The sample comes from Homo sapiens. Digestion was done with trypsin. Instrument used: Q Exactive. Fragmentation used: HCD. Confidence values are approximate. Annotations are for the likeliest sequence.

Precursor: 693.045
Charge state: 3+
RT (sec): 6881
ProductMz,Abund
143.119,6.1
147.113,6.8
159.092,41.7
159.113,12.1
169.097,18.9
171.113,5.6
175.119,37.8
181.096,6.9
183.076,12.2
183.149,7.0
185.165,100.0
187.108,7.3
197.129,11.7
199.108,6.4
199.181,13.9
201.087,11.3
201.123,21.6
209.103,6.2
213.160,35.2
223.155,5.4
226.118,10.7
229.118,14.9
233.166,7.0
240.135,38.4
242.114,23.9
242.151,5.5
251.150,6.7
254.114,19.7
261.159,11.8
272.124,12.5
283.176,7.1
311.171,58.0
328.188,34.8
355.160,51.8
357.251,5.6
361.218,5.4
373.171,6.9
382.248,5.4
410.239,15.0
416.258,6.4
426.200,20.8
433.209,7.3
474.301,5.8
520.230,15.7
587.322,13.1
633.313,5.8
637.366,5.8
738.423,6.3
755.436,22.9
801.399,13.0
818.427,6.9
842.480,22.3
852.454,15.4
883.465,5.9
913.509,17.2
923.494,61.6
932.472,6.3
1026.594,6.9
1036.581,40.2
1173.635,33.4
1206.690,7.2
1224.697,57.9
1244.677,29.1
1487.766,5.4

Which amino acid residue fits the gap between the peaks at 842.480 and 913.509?
A gap of 71.029 fits alanine (A), residue mass 71.037.

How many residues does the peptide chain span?
Peptide length = 21 residues.

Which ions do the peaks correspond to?
175.119 -> y1, 183.076 -> b2-H2O, 201.087 -> b2, 240.135 -> APA internal, 242.151 -> AAV internal, 254.114 -> b3-H2O, 272.124 -> b3, 311.171 -> APAA internal, 355.160 -> b4-H2O, 373.171 -> b4, 410.239 -> PAAAV internal, 416.258 -> y3, 426.200 -> b5-H2O, 755.436 -> y6, 842.480 -> y7, 913.509 -> y8, 1026.594 -> y9, 1206.690 -> y11-H2O, 1224.697 -> y11

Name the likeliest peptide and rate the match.
[Acetyl]-ASATAPAAAVPTLASPLEQLR
Est. probability: 90%

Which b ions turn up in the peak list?
b2, b3 and b4.

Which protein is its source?
Cyclin-D1-binding protein 1 (CCNDBP1, O95273), residues 2 to 22.

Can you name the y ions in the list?
y1, y3, y6, y7, y8, y9 and y11.